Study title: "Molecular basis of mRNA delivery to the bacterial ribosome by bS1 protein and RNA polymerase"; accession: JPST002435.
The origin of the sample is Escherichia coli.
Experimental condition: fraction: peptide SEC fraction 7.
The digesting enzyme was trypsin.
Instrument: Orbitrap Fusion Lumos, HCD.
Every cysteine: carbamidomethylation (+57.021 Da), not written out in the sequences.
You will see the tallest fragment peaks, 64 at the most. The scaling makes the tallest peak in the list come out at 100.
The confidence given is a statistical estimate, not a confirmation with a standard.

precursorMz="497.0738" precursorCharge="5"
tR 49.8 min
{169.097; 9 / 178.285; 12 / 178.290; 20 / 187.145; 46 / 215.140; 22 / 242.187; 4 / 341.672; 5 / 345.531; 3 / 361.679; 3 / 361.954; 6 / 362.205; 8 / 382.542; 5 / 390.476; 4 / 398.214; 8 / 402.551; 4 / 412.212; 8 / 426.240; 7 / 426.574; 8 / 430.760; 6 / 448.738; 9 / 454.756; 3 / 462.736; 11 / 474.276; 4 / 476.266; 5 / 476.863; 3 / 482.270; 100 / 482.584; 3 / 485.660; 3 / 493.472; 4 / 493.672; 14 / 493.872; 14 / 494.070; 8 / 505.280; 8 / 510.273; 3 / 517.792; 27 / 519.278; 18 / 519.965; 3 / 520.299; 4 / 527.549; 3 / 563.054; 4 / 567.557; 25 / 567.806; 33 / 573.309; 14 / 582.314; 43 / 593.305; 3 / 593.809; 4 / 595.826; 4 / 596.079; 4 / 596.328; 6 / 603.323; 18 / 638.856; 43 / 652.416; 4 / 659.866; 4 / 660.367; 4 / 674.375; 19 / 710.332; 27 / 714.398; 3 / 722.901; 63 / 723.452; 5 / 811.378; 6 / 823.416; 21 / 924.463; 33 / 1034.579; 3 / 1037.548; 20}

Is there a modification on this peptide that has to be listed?
No, nothing to report.

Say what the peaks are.
y6 652.416, y7 +A 723.452, y8++ +H 430.760, y9++ +S 474.276, y10 +S 1034.579, y10++ 517.792, y10+++ 345.531, y11++ +E 582.314, y12++ +L 638.856, y12+++ 426.240, y13++ +A 674.375, y14++ +P 722.901, y14+++ 482.270, y15+++ +I 519.965, y22^5 476.863, b2 +TL 215.140, b7 811.378, b8 +I 924.463, b8++ 462.736, b9 +I 1037.548, b9++ 519.278, b10++ +P 567.806, b11++ +A 603.323, b12++ +L 659.866, y2-H2O 242.187, y11-H2O++ 573.309, b9-H2O++ 510.273, a2 187.145, parent-H2O^5 493.472, parent-NH3^5 493.672, internal PA 169.097, y12+++ isotope 426.574, parent-NH3^5 isotope 493.872, parent-NH3^5 2nd isotope 494.070, y15+++ isotope 520.299, b12++ isotope 660.367

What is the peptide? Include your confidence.
1) TLCLHEGIIPALESSHALAHALK (99%)